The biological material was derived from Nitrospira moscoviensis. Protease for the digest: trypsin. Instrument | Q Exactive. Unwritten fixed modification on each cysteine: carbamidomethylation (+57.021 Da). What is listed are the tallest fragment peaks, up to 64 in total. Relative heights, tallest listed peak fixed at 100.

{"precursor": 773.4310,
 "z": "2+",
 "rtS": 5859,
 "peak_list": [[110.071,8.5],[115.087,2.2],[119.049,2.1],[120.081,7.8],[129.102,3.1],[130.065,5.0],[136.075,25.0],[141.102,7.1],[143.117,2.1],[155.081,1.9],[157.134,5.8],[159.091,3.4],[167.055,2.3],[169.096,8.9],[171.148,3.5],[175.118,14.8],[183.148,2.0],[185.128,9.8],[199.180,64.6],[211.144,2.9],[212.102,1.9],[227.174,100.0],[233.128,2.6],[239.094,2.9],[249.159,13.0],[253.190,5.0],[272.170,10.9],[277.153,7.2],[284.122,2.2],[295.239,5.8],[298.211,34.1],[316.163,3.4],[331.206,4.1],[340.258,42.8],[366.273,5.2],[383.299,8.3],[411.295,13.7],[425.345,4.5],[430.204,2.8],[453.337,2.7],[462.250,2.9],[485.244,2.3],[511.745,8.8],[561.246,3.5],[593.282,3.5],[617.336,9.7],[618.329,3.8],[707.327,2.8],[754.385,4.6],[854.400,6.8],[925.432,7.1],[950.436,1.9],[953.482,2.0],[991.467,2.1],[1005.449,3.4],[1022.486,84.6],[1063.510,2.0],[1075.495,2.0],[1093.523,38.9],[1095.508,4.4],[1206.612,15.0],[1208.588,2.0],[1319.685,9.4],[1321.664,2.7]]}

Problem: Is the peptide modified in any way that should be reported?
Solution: No, there is none to report.

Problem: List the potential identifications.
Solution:
1. LILIAPAFNMMGVR | 0.99

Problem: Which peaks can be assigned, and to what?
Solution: 227.174 -> b2; 1022.486 -> y9; 199.180 -> a2; 340.258 -> b3; 1093.523 -> y10; 298.211 -> int(LIA); 1206.612 -> y11; 175.118 -> y1; 411.295 -> int(ILIA); 185.128 -> int(IA); 1319.685 -> y12; 169.096 -> int(AP); 511.745 -> y9++; 120.081 -> imm(F); 925.432 -> y8; 141.102 -> int(AP-CO); 854.400 -> y7; 157.134 -> int(IA-CO); 425.345 -> a4; 331.206 -> y3; 593.282 -> y5; 561.246 -> int(PAFNM); 316.163 -> int(PAF); 1005.449 -> y9-NH3; 462.250 -> y4; 707.327 -> y6; 430.204 -> int(PAFN); 453.337 -> b4

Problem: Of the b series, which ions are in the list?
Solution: b2, b3 and b4.

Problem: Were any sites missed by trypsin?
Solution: Count: 0.

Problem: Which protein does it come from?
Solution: Serine aminopeptidase S33 domain-containing protein (NITMOv2_4849, A0A0K2GKR5), residues 123 to 136.